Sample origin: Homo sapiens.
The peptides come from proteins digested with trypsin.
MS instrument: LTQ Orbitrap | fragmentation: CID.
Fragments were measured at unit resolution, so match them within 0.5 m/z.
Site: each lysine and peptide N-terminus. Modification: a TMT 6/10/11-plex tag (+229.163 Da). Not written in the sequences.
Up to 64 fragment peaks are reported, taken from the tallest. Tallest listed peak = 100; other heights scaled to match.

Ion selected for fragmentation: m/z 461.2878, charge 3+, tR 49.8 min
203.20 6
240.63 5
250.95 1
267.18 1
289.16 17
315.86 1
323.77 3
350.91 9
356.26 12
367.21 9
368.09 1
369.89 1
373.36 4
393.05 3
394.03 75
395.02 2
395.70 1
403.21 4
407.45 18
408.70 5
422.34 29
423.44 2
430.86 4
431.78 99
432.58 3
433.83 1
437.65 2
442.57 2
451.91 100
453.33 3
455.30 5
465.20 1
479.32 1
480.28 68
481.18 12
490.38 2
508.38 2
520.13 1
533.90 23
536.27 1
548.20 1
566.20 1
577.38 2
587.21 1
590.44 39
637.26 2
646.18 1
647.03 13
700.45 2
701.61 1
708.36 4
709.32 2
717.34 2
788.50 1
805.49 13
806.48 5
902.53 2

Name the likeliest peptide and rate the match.
HLPPAALHLIA
Match confidence: secure

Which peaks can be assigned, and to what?
203.20 y2
240.63 b2(2+)
289.16 b3(2+)
356.26 b8(3+)
367.21 b1
368.09 b1 iso1
373.36 b5(2+)
394.03 b9(3+)
403.21 y8(2+)
408.70 b6(2+)
431.78 b10(3+)
451.91 y9(2+)
453.33 y4
455.30 prec-H2O(3+)
480.28 b2
481.18 b2 iso1
533.90 b8(2+)
590.44 b9(2+)
637.26 y6
647.03 b10(2+)
708.36 y7
709.32 y7 iso1
805.49 y8
806.48 y8 iso1
902.53 y9

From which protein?
Tyrosine-protein kinase BAZ1B (BAZ1B, Q9UIG0), residues 470 to 480.

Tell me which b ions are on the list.
b1, b2, b3, b5, b6, b8, b9 and b10.

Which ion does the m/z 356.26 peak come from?
The ion at m/z 356.26 is b8(3+), corresponding to the first 8 residues (HLPPAALH), charge 3+.

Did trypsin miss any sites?
Zero.